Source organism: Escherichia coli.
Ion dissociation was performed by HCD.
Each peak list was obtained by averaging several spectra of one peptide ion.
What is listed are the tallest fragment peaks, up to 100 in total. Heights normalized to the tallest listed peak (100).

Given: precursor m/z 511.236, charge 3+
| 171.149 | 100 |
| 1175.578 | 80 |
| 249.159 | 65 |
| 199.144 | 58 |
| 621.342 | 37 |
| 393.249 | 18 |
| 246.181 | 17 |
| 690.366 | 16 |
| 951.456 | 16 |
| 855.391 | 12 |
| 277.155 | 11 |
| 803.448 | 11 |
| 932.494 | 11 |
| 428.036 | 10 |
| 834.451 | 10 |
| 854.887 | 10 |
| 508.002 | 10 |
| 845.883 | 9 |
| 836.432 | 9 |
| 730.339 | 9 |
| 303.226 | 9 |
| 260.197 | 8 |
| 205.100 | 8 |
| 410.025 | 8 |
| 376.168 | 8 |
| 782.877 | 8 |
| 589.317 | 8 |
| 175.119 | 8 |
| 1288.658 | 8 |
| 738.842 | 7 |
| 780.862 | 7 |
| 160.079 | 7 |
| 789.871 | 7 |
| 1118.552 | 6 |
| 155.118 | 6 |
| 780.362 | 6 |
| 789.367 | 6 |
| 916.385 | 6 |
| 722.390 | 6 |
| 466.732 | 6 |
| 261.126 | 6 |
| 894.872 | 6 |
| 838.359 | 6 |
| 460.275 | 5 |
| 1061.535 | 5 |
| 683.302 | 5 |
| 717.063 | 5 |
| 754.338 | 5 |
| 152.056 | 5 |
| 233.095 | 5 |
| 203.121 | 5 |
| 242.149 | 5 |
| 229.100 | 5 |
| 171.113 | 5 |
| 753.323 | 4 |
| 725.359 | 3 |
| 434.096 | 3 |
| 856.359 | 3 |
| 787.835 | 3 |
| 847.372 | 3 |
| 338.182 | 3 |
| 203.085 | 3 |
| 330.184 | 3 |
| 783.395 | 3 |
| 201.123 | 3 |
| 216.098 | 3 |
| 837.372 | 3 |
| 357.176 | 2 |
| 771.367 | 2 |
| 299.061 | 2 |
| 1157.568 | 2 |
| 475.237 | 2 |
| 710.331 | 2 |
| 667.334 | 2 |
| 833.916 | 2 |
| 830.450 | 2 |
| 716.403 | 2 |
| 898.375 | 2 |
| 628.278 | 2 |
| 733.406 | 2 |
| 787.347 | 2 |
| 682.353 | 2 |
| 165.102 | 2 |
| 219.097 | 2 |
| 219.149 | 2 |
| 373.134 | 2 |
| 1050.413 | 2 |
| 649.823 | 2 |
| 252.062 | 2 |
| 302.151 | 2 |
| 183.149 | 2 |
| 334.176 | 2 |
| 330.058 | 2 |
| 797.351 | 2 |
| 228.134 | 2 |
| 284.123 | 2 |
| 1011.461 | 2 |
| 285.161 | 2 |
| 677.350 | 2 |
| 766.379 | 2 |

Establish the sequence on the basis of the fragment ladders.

Converting the precursor at m/z 511.236 (3+) to neutral mass gives 1530.686 Da.

y series read C-terminus first; origin at water plus a proton (19.018):
y2 260.197: +241.179 = perhaps K + L/I (order unknown)
y4 460.275: +200.078 = perhaps A + E, or C + P (order unknown)
y5 589.317: +129.042 = E
y6 690.366: +101.049 = T
y7 803.448: +113.082 = L/I
y8 932.494: +129.046 = E
y9 1061.535: +129.041 = E
y10 1118.552: +57.017 = G
y11 1175.578: +57.026 = G
y12 1288.658: +113.080 = L/I
Whole peptide (MH+) minus the last y ion: 243.04 = Y(+79.97)

So far the sequence reads Y[Phospho]LGGEELTE{200.078}{241.179}, with masses in place of the unread parts. L is written for L/I.

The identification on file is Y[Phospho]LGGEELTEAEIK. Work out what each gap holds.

- AE: calculated 200.080, observed 200.078
- IK: calculated 241.179, observed 241.179
Peptide mass: 1530.685 Da (calculated).

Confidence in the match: good, 95%
Interpreted peaks: y2 260.197; y4 460.275; y5 589.317; y6 690.366; y7 803.448; y8 932.494; y9 1061.535; y10 1118.552; y11-H2O 1157.568; y11 1175.578; y12 1288.658